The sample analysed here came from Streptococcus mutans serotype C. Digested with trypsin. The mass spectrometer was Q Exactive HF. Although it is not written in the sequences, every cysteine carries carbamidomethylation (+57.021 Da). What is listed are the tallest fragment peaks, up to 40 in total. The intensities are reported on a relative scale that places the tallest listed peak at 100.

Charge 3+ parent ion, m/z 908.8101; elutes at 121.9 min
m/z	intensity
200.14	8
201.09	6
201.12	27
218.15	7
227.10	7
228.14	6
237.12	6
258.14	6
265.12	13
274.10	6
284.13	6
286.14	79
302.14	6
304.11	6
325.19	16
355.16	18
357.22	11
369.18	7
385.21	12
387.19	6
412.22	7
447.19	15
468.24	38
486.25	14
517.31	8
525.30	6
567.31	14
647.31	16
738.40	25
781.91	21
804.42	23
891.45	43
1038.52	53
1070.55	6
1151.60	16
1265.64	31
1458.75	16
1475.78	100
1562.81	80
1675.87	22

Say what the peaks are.
* 218.15 = y2 +AK
* 517.31 = y5 +NGK
* 804.42 = y8 +GTE
* 891.45 = y9 +S
* 1038.52 = y10 +F
* 1151.60 = y11 +L
* 1265.64 = y12 +N
* 1475.78 = y14 +PI
* 738.40 = y14(2+)
* 1562.81 = y15 +S
* 781.91 = y15(2+)
* 1675.87 = y16 +I
* 1070.55 = y20(2+)
* 286.14 = b3 +GDL
* 385.21 = b4 +V
* 486.25 = b5 +T
* 200.14 = y2-H2O
* 201.12 = y2-NH3
* 1458.75 = y14-NH3
* 468.24 = b5-H2O
* 567.31 = b6-H2O
* 258.14 = a3
* 201.09 = int(AE)
* 228.14 = int(IN)
* 237.12 = int(TY-CO)
* 265.12 = int(TY)
* 284.13 = int(AET-H2O)
* 302.14 = int(AET)
* 325.19 = int(PIN)
* 412.22 = int(SPIN)

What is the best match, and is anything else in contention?
GDLVTVAETYISPINLFSGTENGKAK (0.99)

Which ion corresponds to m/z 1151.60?
Peak at m/z 1151.60, assigned y11: the last 11 residues (LFSGTENGKAK), charge 1+.

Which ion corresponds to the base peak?
m/z 1475.78 represents y14, namely the last 14 residues (PINLFSGTENGKAK), charge 1+.

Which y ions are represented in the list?
y2, y5, y8, y9, y10, y11, y12, y14, y15, y16 and y20.